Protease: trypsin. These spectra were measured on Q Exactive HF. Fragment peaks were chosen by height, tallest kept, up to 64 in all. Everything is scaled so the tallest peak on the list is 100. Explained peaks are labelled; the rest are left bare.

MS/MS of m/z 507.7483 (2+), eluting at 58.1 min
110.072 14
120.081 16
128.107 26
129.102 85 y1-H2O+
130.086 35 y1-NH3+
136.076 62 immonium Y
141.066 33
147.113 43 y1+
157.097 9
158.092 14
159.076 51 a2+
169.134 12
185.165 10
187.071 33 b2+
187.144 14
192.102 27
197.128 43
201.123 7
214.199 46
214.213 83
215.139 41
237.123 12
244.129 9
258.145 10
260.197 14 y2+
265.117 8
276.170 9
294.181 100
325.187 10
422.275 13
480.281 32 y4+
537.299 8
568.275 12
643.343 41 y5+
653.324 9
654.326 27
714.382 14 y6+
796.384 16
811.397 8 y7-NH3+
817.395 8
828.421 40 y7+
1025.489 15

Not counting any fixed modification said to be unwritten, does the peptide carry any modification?
No, nothing to report.

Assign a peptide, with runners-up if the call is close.
GENAYGYLK (confidence 99%)

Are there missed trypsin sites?
Zero.